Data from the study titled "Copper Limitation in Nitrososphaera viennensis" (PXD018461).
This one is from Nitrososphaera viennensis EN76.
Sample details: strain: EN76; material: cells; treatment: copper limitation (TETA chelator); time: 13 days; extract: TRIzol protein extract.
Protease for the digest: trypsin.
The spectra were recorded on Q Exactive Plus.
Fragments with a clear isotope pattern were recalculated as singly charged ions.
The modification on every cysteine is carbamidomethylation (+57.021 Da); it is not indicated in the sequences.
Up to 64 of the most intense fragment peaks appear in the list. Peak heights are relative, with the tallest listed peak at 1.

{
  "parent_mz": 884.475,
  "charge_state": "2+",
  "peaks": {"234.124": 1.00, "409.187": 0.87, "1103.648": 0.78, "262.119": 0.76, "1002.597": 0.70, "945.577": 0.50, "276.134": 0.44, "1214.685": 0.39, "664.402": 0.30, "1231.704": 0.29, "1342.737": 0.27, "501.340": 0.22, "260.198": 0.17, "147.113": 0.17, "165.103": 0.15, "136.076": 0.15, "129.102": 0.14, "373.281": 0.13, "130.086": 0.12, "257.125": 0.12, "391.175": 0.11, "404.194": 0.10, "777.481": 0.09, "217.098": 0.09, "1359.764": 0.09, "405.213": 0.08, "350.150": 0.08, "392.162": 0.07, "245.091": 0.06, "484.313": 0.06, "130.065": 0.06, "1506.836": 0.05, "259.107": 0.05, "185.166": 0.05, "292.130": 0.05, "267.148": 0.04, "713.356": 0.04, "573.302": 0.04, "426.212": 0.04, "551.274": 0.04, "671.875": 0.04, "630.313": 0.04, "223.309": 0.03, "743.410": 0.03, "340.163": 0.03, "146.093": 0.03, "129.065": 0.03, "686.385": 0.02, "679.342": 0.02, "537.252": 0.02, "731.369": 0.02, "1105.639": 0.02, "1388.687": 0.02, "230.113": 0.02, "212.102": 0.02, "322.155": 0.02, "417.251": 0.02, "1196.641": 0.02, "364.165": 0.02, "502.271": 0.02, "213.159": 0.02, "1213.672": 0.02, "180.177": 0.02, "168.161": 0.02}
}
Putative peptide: NFFQQTGPALYQILK (0.99)
Calculated monoisotopic mass: 1766.9356 Da; Matched intensity: 88%; Backbone bonds with an ion: 12 of 14; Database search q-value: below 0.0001; Protein match: Deoxyhypusine synthase (dys1, A0A060HMS3); Neutral mass: 1766.935 Da; Residues the ladder does not order: N1-F2, P8-A9
Peak identities: 147.113 = y1, 260.198 = y2, 373.281 = y3, 501.340 = y4, 664.402 = y5, 777.481 = y6, 945.577 = y8, 1002.597 = y9, 1103.648 = y10, 1231.704 = y11, 1359.764 = y12, 1506.836 = y13, 262.119 = b2, 409.187 = b3, 129.102 = y1-H2O, 130.086 = y1-NH3, 484.313 = y4-NH3, 1214.685 = y11-NH3, 1342.737 = y12-NH3, 671.875 = y12-NH3²⁺, 245.091 = b2-NH3, 391.175 = b3-H2O, 392.162 = b3-NH3, 234.124 = a2, 212.102 = internal QT-H2O, 230.113 = internal QT, 257.125 = internal QQ, 276.134 = internal FQ, 292.130 = internal YQ, 404.194 = internal FQQ, 405.213 = internal LYQ, 573.302 = internal PALYQ, 686.385 = internal PALYQI, 136.076 = imm(Y)